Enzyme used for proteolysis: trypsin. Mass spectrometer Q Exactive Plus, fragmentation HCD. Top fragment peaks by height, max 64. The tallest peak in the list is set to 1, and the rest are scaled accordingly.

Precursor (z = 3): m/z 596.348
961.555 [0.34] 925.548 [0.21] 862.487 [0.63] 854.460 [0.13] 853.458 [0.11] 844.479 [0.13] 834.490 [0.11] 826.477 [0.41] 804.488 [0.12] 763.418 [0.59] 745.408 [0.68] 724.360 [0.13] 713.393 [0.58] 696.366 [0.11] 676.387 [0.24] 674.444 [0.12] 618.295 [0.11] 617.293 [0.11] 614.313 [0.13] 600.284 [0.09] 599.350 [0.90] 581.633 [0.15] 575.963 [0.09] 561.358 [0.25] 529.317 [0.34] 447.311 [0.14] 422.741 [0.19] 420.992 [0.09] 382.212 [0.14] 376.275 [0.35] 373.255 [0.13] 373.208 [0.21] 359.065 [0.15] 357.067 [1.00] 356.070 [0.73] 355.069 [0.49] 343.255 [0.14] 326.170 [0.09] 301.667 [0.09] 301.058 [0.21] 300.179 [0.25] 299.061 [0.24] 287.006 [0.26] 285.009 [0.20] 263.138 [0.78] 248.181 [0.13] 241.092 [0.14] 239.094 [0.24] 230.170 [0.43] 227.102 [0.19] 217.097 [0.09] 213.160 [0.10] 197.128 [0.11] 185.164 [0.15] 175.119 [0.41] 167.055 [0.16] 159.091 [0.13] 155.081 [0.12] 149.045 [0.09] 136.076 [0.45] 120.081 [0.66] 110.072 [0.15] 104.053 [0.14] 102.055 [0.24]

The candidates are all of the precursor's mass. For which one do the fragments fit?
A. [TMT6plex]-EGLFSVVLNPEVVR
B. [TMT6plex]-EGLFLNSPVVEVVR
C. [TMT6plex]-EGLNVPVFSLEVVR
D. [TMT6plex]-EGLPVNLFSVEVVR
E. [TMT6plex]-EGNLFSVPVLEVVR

Option A: [TMT6plex]-EGLFSVVLNPEVVR.

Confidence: 0.99
Marked peaks: 102.055 imm. E | 120.081 imm. F | 175.119 y1 | 230.170 whole tag | 300.179 y5^2 | 326.170 PEV internal | 373.255 y3 | 529.317 b3 | 599.350 y5 | 676.387 b4 | 696.366 y6-NH3 | 713.393 y6 | 745.408 b5-H2O | 763.418 b5 | 826.477 y7 | 834.490 a6 | 844.479 b6-H2O | 862.487 b6 | 925.548 y8 | 961.555 b7